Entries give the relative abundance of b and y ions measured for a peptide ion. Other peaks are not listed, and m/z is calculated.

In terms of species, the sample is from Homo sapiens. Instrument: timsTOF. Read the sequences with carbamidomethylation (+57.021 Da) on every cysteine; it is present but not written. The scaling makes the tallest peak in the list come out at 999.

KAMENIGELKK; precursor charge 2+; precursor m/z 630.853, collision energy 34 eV
331.180	999 b3,
388.292	621 y3,
460.222	389 b4,
517.334	688 y4,
574.265	588 b5,
574.356	677 y5,
744.371	688 b7,
801.483	522 y7,
873.413	300 b8,
1061.566	455 y9,
1132.603	522 y10

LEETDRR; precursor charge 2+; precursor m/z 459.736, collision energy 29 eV
243.134	541 b2,
331.220	679 y2,
372.177	458 b3,
547.295	420 y4,
588.251	953 b5,
676.337	999 y5,
744.352	328 b6,
805.380	739 y6

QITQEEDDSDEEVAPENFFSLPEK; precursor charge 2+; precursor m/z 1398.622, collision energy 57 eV
373.208	999 y3,
486.292	384 y4,
573.324	692 y5,
600.299	679 b5,
844.368	435 b7,
1207.599	833 y10,
1278.636	128 y11,
1419.539	871 b12,
1589.645	807 b14

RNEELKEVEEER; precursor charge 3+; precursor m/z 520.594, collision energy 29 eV
304.162	310 y2,
400.194	424 b3,
450.233	373 b7^2+,
529.237	999 b4,
562.247	240 y4,
642.321	740 b5,
661.315	266 y5,
702.336	828 y11^2+,
790.358	367 y6,
899.458	512 b7,
918.453	70 y7

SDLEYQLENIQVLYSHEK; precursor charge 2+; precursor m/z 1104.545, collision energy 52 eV
316.150	603 b3,
413.214	319 y3,
445.193	686 b4,
500.246	999 y4,
608.256	307 b5,
663.310	189 y5,
736.315	325 b6,
776.394	449 y6,
849.399	384 b7,
875.462	408 y7,
978.441	248 b8,
1003.521	296 y8,
1092.484	236 b9,
1116.605	378 y9,
1205.568	384 b10,
1333.627	485 b11,
1359.690	367 y11,
1432.695	260 b12,
1472.774	136 y12

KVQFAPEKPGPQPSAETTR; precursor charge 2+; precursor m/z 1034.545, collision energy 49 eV
356.229	999 b3,
574.335	529 b5,
664.326	362 y6,
800.430	558 b7,
928.525	774 b8,
1043.512	627 y10,
1140.564	715 y11,
1268.659	215 y12

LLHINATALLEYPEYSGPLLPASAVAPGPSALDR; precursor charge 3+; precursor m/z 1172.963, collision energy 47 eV
175.119	620 y1,
403.230	508 y3,
474.267	663 y4,
474.287	663 b9^2+,
591.361	629 b5,
654.849	775 y14^2+,
658.352	629 y6,
711.391	336 y15^2+,
715.373	482 y7,
812.426	801 y8,
816.459	766 y17^2+,
834.483	551 b8,
871.462	646 b15^2+,
883.463	629 y9,
888.486	405 y19^2+,
914.978	646 b16^2+,
947.567	164 b9,
970.018	448 y20^2+,
982.532	818 y10,
1048.557	999 b19^2+,
1053.569	422 y11,
1060.651	77 b10,
1083.066	439 y22^2+,
1105.099	732 b20^2+,
1164.597	732 y23^2+,
1189.694	276 b11,
1308.691	456 y14,
1317.713	86 b25^2+,
1352.757	190 b12,
1353.231	568 b26^2+,
1421.775	353 y15,
1631.911	164 y17

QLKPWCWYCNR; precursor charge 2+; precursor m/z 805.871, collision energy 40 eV
242.150	999 b2,
289.162	785 y2,
449.193	341 y3,
612.256	666 y4,
653.377	384 b5,
798.335	956 y5,
958.366	77 y6,
1144.445	580 y7,
1241.498	615 y8,
1369.593	213 y9,
1482.677	376 y10

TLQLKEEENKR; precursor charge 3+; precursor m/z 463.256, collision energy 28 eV
343.198	306 b3,
402.696	999 y6^2+,
546.299	366 y4,
587.315	300 y9^2+,
643.857	480 y10^2+,
675.342	826 y5,
804.385	260 y6,
932.480	333 y7,
1045.564	326 y8